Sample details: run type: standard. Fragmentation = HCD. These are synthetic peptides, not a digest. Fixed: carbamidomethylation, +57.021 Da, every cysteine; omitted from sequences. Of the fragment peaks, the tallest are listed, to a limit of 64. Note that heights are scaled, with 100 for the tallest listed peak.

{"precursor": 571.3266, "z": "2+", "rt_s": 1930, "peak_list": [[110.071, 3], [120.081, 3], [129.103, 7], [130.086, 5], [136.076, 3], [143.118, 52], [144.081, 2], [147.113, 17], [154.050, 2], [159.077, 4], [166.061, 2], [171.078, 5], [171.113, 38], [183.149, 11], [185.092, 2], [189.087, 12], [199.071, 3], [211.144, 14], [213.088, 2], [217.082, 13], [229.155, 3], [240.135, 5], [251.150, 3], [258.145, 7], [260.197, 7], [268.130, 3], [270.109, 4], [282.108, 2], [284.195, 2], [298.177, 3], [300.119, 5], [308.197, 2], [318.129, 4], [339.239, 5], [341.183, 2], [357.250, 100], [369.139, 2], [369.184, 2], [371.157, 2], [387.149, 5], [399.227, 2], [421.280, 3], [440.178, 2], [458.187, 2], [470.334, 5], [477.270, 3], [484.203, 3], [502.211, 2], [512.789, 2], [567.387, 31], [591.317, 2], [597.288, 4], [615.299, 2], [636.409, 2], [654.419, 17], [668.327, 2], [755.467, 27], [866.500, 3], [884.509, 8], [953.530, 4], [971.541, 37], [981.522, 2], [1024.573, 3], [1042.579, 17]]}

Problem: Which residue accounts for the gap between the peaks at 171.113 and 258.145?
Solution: The difference is 87.032, which corresponds to serine (S), residue mass 87.032.

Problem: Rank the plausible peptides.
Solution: VASETSPLPLK
Conf.: 99%

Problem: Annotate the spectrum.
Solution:
- 129.10: y1-H2O
- 130.09: y1-NH3
- 143.12: a2
- 147.11: y1
- 159.08: internal AS
- 171.08: internal TS-H2O
- 171.11: b2
- 183.15: internal PL-CO
- 185.09: internal SP
- 189.09: internal TS
- 199.07: internal SE-H2O
- 211.14: internal PL
- 217.08: internal SE
- 240.14: b3-H2O
- 258.15: b3
- 260.20: y2
- 284.20: y5++
- 298.18: internal SPL
- 300.12: internal SET-H2O
- 308.20: internal PLP
- 318.13: internal SET
- 339.24: y3-H2O
- 357.25: y3
- 399.23: internal TSPL
- 421.28: internal PLPL
- 470.33: y4
- 477.27: y9-H2O++
- 512.79: y10-H2O++
- 567.39: y5
- 636.41: y6-H2O
- 654.42: y6
- 755.47: y7
- 866.50: y8-H2O
- 884.51: y8
- 953.53: y9-H2O
- 971.54: y9
- 1024.57: y10-H2O
- 1042.58: y10

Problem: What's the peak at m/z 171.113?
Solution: The m/z 171.113 peak is b2, meaning the first 2 residues (VA), charge 1+.

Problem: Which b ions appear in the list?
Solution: b2 and b3.

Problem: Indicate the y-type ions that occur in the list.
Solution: y1, y2, y3, y4, y5, y6, y7, y8, y9 and y10.